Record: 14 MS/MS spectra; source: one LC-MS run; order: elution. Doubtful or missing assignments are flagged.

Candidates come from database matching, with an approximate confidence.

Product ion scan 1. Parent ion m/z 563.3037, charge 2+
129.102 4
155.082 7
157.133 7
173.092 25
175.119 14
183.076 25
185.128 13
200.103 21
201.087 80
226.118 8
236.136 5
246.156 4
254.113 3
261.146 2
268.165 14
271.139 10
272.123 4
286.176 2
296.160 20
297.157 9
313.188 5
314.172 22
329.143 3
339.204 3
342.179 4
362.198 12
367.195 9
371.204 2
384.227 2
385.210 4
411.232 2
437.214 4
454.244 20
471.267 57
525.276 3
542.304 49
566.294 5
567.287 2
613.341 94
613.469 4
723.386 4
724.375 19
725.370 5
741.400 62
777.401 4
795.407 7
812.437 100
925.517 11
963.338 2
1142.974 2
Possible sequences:
1. EAIAQAAPQAR [99%]
PTMs: none | Calculated mass: 1124.5938 Da | Intensity explained: 89% | Cleavages seen: 8 of 10 | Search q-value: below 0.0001 | Species: Cupriavidus metallidurans | Neutral mass: 1124.593 Da
Annotated peaks: 157.133 int(AI-CO), 173.092 a2, 175.119 y1, 183.076 b2-H2O, 185.128 int(AI), 200.103 int(AQ), 201.087 b2, 226.118 int(PQ), 246.156 y2, 271.139 int(AQA), 286.176 a3, 296.160 b3-H2O, 297.157 int(APQ), 313.188 int(IAQ), 314.172 b3, 342.179 int(AQAA), 367.195 b4-H2O, 371.204 y7++, 384.227 int(AIAQ), 385.210 b4, 454.244 y4-NH3, 471.267 y4, 525.276 y5-NH3, 542.304 y5, 566.294 b6-H2O, 613.341 y6, 724.375 y7-NH3, 741.400 y7, 795.407 y8-NH3, 812.437 y8, 925.517 y9

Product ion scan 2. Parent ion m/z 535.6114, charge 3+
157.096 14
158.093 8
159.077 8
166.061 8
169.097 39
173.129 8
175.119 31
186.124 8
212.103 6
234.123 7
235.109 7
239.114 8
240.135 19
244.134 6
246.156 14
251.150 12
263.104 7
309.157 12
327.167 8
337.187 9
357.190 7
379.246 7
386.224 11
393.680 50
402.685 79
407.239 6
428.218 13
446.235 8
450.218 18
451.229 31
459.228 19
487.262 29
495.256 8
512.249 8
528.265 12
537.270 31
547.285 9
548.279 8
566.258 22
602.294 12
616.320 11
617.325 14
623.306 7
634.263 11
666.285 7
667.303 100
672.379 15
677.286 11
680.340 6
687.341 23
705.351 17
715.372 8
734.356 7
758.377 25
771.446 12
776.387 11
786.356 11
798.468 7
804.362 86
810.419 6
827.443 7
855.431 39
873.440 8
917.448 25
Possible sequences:
1. YQRPAPILSEM[+15.9949]QR [90%]
PTMs: oxidation on M11 | Calculated mass: 1603.8141 Da | Intensity explained: 9% | Cleavages seen: 5 of 12 | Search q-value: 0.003 | Species: Cupriavidus metallidurans | Neutral mass: 1603.812 Da
Annotated peaks: 158.093 y1-NH3, 175.119 y1, 357.190 b6++, 450.218 y3, 495.256 y8++, 616.320 b5, 666.285 y5, 715.372 y6-CH4SO

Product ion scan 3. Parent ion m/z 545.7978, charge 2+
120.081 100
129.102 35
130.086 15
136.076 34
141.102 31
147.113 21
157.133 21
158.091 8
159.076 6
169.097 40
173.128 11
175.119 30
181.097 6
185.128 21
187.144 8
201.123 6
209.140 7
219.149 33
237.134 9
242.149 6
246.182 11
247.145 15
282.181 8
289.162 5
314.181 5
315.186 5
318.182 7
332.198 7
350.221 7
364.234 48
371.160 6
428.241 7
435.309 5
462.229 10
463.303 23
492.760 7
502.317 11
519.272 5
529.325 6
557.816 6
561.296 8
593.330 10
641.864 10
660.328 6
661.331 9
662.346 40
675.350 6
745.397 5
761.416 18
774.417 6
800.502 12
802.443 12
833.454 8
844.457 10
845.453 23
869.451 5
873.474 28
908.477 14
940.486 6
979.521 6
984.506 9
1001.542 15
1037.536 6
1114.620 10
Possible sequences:
1. FVALLEENR [99%]
PTMs: none | Calculated mass: 1089.5819 Da | Intensity explained: 24% | Cleavages seen: 5 of 8 | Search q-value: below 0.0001 | Species: Cupriavidus metallidurans | Neutral mass: 1089.581 Da
Annotated peaks: 120.081 imm F, 158.091 y1-NH3, 175.119 y1, 219.149 a2, 247.145 b2, 289.162 y2, 318.182 b3, 660.328 y5, 802.443 b7, 844.457 y7

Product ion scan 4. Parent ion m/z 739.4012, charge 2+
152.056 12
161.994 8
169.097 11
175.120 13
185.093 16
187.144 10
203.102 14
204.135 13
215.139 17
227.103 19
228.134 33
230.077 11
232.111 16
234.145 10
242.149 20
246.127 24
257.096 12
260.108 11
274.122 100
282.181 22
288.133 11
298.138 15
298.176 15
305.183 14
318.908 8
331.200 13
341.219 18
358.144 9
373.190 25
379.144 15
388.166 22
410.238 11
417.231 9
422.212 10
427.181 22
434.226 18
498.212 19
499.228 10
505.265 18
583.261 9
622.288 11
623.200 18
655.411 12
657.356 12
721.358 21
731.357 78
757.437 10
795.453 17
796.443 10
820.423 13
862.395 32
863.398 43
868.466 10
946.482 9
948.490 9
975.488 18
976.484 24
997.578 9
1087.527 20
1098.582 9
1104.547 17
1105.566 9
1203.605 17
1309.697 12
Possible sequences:
1. TTLTLQVVAEM[+15.9949]QK [90%]
PTMs: oxidation on M11 | Calculated mass: 1476.7858 Da | Intensity explained: 14% | Cleavages seen: 8 of 12 | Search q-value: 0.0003 | Species: Cupriavidus metallidurans | Neutral mass: 1476.788 Da
Annotated peaks: 185.093 b2-H2O, 203.102 b2, 298.176 b3-H2O, 417.231 b4, 422.212 y3, 622.288 y5, 657.356 y6-CH4SO, 721.358 y6, 757.437 b7, 820.423 y7, 948.490 y8, 1203.605 b11
Probable second peptide in the scan: LC[+57.0215]VQIMPEAEASK (2+), giving 234.145 y2, 274.122 b2, 305.183 y3, 373.190 b3, 434.226 y4, 505.265 y5, 731.357 y7, 862.395 y8, 975.488 y9

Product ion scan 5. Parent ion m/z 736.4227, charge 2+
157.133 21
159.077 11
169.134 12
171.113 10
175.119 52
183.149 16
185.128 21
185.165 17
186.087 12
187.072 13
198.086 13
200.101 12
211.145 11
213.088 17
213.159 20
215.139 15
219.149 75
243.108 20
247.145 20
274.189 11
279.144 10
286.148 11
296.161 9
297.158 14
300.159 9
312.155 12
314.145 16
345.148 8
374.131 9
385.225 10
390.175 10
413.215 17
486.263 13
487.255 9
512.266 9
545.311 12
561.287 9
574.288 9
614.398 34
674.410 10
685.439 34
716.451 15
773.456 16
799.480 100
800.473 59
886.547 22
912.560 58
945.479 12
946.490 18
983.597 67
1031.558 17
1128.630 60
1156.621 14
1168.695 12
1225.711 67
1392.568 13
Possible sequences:
1. VFGGQAINAGGIIVR [99%]
PTMs: none | Calculated mass: 1470.8307 Da | Intensity explained: 56% | Cleavages seen: 9 of 14 | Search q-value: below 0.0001 | Species: Cupriavidus metallidurans | Neutral mass: 1470.831 Da
Annotated peaks: 157.133 int(AI-CO), 171.113 int(GI), 175.119 y1, 185.128 int(AI), 185.165 int(IV-CO), 186.087 int(GQ), 200.101 int(QA), 213.159 int(IV), 219.149 a2, 243.108 int(GGQ), 247.145 b2, 274.189 y2, 314.145 int(GGQA), 390.175 int(FGGQ), 614.398 y6, 685.439 y7, 799.480 y8, 912.560 y9, 983.597 y10, 1168.695 y12, 1225.711 y13

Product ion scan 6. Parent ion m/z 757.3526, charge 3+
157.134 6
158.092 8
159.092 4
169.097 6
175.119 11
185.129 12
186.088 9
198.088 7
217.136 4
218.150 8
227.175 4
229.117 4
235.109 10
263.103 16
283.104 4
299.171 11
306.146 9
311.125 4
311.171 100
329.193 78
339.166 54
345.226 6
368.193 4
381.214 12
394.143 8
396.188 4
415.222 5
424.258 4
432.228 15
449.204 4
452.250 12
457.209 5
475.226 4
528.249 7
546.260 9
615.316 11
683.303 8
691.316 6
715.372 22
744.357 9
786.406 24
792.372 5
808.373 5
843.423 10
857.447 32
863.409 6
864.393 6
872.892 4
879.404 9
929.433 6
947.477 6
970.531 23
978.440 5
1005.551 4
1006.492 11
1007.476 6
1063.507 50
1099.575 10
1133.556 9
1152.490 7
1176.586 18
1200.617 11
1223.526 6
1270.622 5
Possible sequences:
1. SAFLMTEPAVASSDATNIEC[+57.0215]R [90%]
PTMs: carbamidomethylation on C20 | Calculated mass: 2269.0355 Da | Intensity explained: 8% | Cleavages seen: 8 of 20 | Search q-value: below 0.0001 | Species: Cupriavidus metallidurans | Neutral mass: 2269.036 Da
Annotated peaks: 158.092 y1-NH3, 175.119 y1, 306.146 b3, 691.316 y5, 792.372 y6, 863.409 y7, 978.440 y8, 1152.490 y10, 1223.526 y11
Probable second peptide in the scan: NALLIEC[+57.0215]GQHWETSAVDVAR (3+), giving 186.088 b2, 299.171 b3, 345.226 y3, 947.477 y9, 1133.556 y10, 1270.622 y11

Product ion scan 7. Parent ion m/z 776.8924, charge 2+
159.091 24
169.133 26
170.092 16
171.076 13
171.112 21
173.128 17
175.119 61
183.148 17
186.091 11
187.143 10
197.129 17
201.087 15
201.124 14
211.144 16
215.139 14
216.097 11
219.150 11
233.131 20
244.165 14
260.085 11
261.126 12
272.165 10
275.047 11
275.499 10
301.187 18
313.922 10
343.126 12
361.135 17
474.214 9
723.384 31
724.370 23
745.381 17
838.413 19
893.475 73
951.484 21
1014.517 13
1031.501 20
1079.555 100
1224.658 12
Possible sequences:
1. SGDTLWGISGQYLR [90%]
PTMs: none | Calculated mass: 1551.7682 Da | Intensity explained: 53% | Cleavages seen: 6 of 13 | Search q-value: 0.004 | Species: Cupriavidus metallidurans | Neutral mass: 1551.770 Da
Annotated peaks: 159.091 imm W, 171.112 int(GI), 175.119 y1, 187.143 int(TL-CO), 197.129 int(TL-H2O), 215.139 int(TL), 260.085 b3, 343.126 b4-H2O, 361.135 b4, 474.214 b5, 723.384 y6, 724.370 y13-H2O++, 893.475 y8, 1079.555 y9

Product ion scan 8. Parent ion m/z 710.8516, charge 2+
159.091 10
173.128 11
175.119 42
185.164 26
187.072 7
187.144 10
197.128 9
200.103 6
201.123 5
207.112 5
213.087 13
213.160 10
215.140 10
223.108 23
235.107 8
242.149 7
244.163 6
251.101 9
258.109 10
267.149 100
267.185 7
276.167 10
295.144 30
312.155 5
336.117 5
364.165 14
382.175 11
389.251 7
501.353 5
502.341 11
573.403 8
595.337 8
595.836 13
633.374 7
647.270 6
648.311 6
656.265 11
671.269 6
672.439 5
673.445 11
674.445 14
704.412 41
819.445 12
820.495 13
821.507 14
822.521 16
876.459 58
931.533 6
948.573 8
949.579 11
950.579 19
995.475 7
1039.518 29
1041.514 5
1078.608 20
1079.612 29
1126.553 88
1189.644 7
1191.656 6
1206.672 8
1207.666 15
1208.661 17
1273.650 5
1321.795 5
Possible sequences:
1. FFSYGDAMLLTR [99%]
PTMs: none | Calculated mass: 1419.6857 Da | Intensity explained: 55% | Cleavages seen: 9 of 11 | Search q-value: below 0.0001 | Species: Cupriavidus metallidurans | Neutral mass: 1419.689 Da
Annotated peaks: 175.119 y1, 187.072 int(DA), 187.144 int(LT-CO), 197.128 int(LT-H2O), 207.112 int(FS-CO), 215.140 int(LT), 223.108 int(SY-CO), 235.107 int(FS), 251.101 int(SY), 267.149 a2, 276.167 y2, 295.144 b2, 336.117 int(YGD), 364.165 b3-H2O, 382.175 b3, 389.251 y3, 633.374 y5, 704.412 y6, 819.445 y7, 876.459 y8, 1039.518 y9, 1126.553 y10

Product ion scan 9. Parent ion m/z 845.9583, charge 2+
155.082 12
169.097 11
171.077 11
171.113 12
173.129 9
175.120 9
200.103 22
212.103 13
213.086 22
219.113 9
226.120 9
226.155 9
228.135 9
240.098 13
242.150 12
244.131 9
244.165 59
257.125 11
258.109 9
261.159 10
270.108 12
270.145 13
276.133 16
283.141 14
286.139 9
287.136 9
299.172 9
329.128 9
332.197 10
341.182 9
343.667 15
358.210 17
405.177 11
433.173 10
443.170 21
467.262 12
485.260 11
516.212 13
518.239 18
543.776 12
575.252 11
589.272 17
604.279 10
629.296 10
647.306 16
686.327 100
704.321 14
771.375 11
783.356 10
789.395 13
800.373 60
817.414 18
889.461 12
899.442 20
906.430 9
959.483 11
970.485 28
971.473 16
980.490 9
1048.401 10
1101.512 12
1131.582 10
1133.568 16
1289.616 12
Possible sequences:
1. LFALINLGDTQQTTR [90%]
PTMs: none | Calculated mass: 1689.9050 Da | Intensity explained: 6% | Cleavages seen: 5 of 14 | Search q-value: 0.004 | Species: Cupriavidus metallidurans | Neutral mass: 1689.902 Da
Annotated peaks: 175.120 y1, 261.159 b2, 332.197 b3, 906.430 y8, 1133.568 y10
Probable second peptide in the scan: AAPDGYTIGISTVSTMAVNPAC[+57.0215]NPK (3+), giving 244.165 y2, 358.210 y3, 518.239 y4, 686.327 y6, 800.373 y7, 899.442 y8, 959.483 b10, 970.485 y9

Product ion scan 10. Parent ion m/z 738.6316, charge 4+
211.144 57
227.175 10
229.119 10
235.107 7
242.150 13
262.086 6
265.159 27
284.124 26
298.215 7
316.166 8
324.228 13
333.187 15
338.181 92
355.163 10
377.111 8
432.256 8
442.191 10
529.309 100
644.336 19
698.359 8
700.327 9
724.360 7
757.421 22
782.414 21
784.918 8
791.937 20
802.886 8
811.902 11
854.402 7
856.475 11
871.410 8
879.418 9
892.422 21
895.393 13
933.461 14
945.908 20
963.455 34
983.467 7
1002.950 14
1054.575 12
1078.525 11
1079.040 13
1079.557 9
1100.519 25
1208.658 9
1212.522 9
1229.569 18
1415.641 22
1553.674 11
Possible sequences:
1. GIAPADASLGSDWQAFRPASPVLDPVTGR [90%]
PTMs: none | Calculated mass: 2950.4937 Da | Intensity explained: 33% | Cleavages seen: 8 of 28 | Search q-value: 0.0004 | Species: Cupriavidus metallidurans | Neutral mass: 2950.497 Da
Annotated peaks: 242.150 b3, 265.159 y5++, 284.124 int(PAD), 333.187 y3, 355.163 int(APAD), 432.256 y4, 442.191 int(PADAS), 529.309 y5, 644.336 y6, 757.421 y7, 791.937 y15++, 1208.658 y12

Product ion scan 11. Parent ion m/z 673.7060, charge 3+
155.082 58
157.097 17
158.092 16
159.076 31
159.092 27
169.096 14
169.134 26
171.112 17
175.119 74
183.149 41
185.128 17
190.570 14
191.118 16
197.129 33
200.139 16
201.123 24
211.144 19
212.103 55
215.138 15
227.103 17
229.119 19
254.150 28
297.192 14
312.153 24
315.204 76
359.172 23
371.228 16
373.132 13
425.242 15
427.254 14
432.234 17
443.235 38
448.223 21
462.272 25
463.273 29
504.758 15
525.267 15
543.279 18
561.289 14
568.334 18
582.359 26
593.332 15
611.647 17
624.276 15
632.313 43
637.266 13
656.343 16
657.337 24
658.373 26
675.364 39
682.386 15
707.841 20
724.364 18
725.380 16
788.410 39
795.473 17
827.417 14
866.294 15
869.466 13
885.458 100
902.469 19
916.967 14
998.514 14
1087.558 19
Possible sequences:
1. VGAGGLLIGGPLEPGVAEAWR [90%]
PTMs: none | Calculated mass: 2018.0949 Da | Intensity explained: 34% | Cleavages seen: 8 of 20 | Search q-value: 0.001 | Species: Cupriavidus metallidurans | Neutral mass: 2018.096 Da
Annotated peaks: 157.097 b2, 158.092 y1-NH3, 159.092 imm W, 175.119 y1, 200.139 a3, 212.103 int(GGP), 254.150 int(PGV), 432.234 y3, 443.235 y8++, 525.267 int(PGVAEA), 561.289 y4, 593.332 int(PLEPGV), 632.313 y5, 788.410 y7, 795.473 b10, 885.458 y8

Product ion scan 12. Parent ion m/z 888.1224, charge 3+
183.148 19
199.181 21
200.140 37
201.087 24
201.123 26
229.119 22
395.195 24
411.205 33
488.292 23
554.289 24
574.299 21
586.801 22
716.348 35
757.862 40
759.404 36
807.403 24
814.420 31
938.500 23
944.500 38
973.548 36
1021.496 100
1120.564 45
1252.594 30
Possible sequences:
1. APGASAVIYGGVEAEGIVFDGVDEALR [60%]
Neutral mass: 2661.345 Da
Annotated peaks: 488.292 y4, 554.289 b7, 759.404 y7, 944.500 b11, 1021.496 y9, 1120.564 y10

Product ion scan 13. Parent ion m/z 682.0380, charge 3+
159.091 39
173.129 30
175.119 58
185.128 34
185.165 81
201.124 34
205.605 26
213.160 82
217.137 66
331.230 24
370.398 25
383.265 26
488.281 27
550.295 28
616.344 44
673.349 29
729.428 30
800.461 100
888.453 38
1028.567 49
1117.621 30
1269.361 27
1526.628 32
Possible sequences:
1. IVVAVDGSSTSDLALQEAIR [90%]
PTMs: none | Calculated mass: 2043.0848 Da | Intensity explained: 55% | Cleavages seen: 8 of 19 | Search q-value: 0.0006 | Species: Cupriavidus metallidurans | Neutral mass: 2043.092 Da
Annotated peaks: 175.119 y1, 185.128 int(LA), 185.165 a2, 213.160 b2, 383.265 b4, 488.281 y4, 616.344 y5, 729.428 y6, 800.461 y7, 1028.567 y9

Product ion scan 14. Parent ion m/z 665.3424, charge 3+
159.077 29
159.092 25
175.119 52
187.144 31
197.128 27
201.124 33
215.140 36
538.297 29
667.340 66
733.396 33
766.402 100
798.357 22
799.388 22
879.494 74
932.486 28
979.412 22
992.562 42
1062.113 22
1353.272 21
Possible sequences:
1. ADISGDINESLIVELYSR [90%]
PTMs: none | Calculated mass: 1993.0004 Da | Intensity explained: 60% | Cleavages seen: 6 of 17 | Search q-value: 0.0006 | Species: Cupriavidus metallidurans | Neutral mass: 1993.005 Da
Annotated peaks: 159.077 a2, 175.119 y1, 201.124 int(IS), 538.297 y4, 667.340 y5, 766.402 y6, 879.494 y7, 992.562 y8

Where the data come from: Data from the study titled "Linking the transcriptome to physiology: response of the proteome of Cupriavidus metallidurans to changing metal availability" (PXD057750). The sample comes from Cupriavidus metallidurans CH34. Sample conditions: medium: Tris-buffered mineral salt medium with sodium gluconate. Proteins were subjected to digestion with trypsin. Measured on Orbitrap Exploris 480 (HCD).